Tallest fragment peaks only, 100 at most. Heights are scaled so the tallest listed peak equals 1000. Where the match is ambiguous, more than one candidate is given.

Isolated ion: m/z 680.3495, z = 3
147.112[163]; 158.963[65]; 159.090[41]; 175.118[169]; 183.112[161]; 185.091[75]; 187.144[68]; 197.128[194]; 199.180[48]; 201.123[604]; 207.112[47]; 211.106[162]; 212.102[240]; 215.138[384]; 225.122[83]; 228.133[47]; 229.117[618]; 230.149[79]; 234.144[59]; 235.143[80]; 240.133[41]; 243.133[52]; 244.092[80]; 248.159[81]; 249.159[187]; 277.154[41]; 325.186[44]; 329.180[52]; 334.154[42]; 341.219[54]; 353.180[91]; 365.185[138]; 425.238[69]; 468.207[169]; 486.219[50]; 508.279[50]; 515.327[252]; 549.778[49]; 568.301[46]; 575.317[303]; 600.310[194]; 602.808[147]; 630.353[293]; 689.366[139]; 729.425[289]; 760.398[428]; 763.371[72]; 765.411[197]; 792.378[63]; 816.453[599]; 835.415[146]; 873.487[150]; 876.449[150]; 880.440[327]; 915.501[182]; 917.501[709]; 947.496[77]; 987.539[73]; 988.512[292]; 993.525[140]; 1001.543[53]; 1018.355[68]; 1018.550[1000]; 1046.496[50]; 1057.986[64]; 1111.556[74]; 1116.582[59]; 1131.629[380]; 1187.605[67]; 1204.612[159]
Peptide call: AYKEELTPNLDFEDVKK
How sure: 0.90
Elemental formula: C92H143N21O31
Monoisotopic mass: 2038.0259 Da
Precursor error: +0.4 ppm
Backbone bonds with an ion: 5 of 16
Protein match: Lysophospholipase NTE1 (NTE1, Q04958)
Location: 797-813
Precursor neutral mass: 2038.027 Da
Peak annotations:
y1+: 147.112
y6+: 765.411
y7+: 880.440
y8+: 993.525
y10+: 1204.612
y10++: 602.808
b7+: 835.415
b9+: 1046.496
y10-NH3+: 1187.605
a2+: 207.112
Probably co-isolated: IYVTKPMVNESDGVTHALYPQEAR (4+, m/z 680.35): y1+ 175.118, b2+ 277.154, y5+ 600.310, y6+ 763.371, y7+ 876.449, y8+ 947.496

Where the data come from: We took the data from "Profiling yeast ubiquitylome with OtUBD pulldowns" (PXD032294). The biological material was derived from Saccharomyces cerevisiae. Conditions of this sample: material: whole cell lysate, affinity pulldown eluate; medium: YPD; time: mid-exponential phase. The proteins were cleaved with trypsin. Which instrument? Q Exactive.